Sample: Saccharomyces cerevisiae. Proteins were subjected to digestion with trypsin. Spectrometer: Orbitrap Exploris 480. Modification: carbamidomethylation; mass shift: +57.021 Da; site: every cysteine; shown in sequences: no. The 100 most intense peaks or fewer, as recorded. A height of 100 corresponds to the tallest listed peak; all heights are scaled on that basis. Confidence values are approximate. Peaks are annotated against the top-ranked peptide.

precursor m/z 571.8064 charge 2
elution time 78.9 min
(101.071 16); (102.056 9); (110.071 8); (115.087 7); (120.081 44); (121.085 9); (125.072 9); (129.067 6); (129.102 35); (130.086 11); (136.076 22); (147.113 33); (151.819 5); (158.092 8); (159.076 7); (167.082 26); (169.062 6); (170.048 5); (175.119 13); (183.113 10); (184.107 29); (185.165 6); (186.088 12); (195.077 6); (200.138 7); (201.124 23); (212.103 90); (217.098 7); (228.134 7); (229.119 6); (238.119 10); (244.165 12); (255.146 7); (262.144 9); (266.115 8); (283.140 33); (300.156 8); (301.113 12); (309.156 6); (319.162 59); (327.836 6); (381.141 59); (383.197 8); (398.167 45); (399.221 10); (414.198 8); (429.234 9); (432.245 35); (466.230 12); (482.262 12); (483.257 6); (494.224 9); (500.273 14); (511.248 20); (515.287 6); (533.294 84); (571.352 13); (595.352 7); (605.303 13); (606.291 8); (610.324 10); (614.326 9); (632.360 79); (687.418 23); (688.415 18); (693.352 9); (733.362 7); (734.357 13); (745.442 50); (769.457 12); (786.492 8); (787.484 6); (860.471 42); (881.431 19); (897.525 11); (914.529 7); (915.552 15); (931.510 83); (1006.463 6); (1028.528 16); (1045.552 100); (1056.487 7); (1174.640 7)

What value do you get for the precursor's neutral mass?
(m/z − 1.00728) × 2 = 1141.598 Da.

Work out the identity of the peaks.
147.113: y1
319.162: y3
432.245: y4
533.294: y5
632.360: y6
745.442: y7
860.471: y8
931.510: y9
1045.552: y10
212.103: b2
283.140: b3
398.167: b4
511.248: b5
610.324: b6
129.102: y1-18
130.086: y1-17
515.287: y5-18
1028.528: y10-17
195.077: b2-17
266.115: b3-17
381.141: b4-17
494.224: b5-17
693.352: b7-18
184.107: a2
255.146: a3
483.257: a5
158.092: int. NA-28
183.113: int. VT-18
186.088: int. NA
201.124: int. VT
229.119: int. DI
300.156: int. ADI
301.113: int. NAD
399.221: int. ADIV
414.198: int. NADI
429.234: int. DIVT

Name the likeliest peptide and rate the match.
1. PNADIVTIGDK (prob. 99%)

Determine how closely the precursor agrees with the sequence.
The computed m/z is 571.8062; the error is therefore +0.3 ppm.

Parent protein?
ATP synthase subunit gamma, mitochondrial (ATP3, P38077), residues 136 to 146.